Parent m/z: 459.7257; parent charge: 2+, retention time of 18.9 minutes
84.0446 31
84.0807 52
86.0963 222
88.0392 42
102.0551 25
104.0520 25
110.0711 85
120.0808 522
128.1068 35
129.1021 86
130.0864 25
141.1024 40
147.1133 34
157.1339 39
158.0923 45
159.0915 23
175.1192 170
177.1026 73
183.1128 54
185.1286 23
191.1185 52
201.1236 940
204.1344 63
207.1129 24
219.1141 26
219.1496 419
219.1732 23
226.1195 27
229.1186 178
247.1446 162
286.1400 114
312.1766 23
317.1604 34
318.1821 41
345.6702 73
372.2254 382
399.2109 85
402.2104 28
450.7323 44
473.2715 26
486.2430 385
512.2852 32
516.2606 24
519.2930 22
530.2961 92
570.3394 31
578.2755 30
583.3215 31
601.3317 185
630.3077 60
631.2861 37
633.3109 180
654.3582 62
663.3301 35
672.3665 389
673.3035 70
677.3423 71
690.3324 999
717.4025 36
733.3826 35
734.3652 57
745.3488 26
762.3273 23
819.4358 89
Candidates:
1) DLGFSSHR | very strong
PTMs: none | Elemental formula: C39H59N13O13 | Calculated monoisotopic mass: 917.4355 Da | Error: +1.4 ppm | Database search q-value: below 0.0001 | Source protein: RNA cytidine acetyltransferase (TGME49_218610, S8EUM7) | Protein positions: 61-68 | Protein's organism: Toxoplasma gondii
Annotation:
175.1192 → y1
312.1766 → y2
399.2109 → y3
486.2430 → y4
633.3109 → y5
317.1604 → y5++
690.3324 → y6
345.6702 → y6++
402.2104 → y7++
229.1186 → b2
286.1400 → b3
158.0923 → y1-NH3
673.3035 → y6-NH3
88.0392 → a1
201.1236 → a2
86.0963 → immonium L/I
110.0711 → immonium H
120.0808 → immonium F
Likely also present: VFAAGTPAGK (2+, m/z 459.76): y1 147.1133, y2 204.1344, b2 247.1446, b3 318.1821, y4 372.2254, y5 473.2715, y6 530.2961, y7 601.3317, y8 672.3665, y9 819.4358

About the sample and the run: This sample is of Toxoplasma gondii ME49 origin. Experimental condition: strain: ME49; extract: in-gel tryptic digest. Protease for the digest: trypsin. Instrument: Orbitrap Eclipse.